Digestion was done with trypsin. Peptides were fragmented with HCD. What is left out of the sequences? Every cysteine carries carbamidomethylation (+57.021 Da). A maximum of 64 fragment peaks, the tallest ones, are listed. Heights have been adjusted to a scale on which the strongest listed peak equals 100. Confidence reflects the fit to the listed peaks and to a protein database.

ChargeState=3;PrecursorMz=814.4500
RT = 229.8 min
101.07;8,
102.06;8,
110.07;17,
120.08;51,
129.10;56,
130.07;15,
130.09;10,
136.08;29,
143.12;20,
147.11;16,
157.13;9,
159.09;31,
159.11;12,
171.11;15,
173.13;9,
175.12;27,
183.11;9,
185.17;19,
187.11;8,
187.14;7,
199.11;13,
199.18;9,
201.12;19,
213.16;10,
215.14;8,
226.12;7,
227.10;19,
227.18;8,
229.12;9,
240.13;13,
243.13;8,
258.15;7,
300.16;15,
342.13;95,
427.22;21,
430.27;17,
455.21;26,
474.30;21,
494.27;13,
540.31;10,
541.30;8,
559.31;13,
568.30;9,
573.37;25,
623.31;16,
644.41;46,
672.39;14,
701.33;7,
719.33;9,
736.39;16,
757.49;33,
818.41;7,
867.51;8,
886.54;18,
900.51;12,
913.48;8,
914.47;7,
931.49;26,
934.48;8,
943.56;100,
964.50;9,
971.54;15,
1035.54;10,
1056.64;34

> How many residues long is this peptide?
22 residues.

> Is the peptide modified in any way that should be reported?
Yes, this peptide has oxidation on M6.

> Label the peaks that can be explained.
175.12 y1 +R, 474.30 y4 +SIV, 573.37 y5 +V, 644.41 y6 +A, 757.49 y7 +I, 886.54 y8 +E, 943.56 y9 +G, 1056.64 y10 +L, 213.16 b2 +VL, 818.41 b7, 931.49 b8 +I, 913.48 b8-H2O, 914.47 b8-NH3, 185.17 a2, 240.13 int AVS-H2O, 258.15 int AVS, 300.16 int LGE, 342.13 int PED, 455.21 int IPED, 568.30 int PEDIL, 102.06 Imm-E

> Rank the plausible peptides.
VLDKNM[Oxidation]TIPEDILGEIAVSIVR
Chance of being right: 99%